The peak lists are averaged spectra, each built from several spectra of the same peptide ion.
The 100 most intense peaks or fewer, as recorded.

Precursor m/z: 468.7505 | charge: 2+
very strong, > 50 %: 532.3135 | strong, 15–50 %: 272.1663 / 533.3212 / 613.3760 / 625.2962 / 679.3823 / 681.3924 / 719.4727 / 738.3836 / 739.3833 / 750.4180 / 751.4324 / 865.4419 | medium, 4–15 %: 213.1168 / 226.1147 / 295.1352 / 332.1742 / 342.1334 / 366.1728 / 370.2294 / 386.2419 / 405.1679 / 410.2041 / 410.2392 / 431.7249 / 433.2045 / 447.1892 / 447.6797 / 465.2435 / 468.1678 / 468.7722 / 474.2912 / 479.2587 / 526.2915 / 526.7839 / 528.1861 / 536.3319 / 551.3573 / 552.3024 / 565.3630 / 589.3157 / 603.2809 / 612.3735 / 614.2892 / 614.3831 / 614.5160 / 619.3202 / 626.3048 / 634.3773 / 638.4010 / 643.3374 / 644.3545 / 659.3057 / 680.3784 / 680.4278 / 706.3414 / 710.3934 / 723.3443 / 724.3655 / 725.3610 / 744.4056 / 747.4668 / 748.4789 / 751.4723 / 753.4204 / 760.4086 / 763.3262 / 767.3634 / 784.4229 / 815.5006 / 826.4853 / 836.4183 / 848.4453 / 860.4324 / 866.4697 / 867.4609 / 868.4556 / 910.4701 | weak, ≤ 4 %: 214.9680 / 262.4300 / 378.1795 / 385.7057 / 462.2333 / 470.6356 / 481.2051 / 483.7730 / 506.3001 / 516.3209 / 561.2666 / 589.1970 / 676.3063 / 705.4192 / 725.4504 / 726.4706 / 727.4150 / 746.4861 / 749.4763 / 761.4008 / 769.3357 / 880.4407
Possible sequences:
#1 ADAFFIPR (99%)
Chemical formula: C45H65N11O11
Theoretical neutral mass: 935.4865 Da
Explained intensity: 34%
Bonds covered: 5 of 7
Order not fixed by the main ion series: F5-I6, P7-R8
What each peak is:
y2: 272.1663
y4: 532.3135
y5: 679.3823
y6: 750.4180
y7: 865.4419
b4: 405.1679
internal-AFF: 366.1728
internal-AFFI: 479.2587
internal-DAFF: 481.2051
y4 iso1: 533.3212
y5 iso1: 680.3784
y6 iso1: 751.4324

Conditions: The analysed material came from Zea mays. Fragmentation used: CID.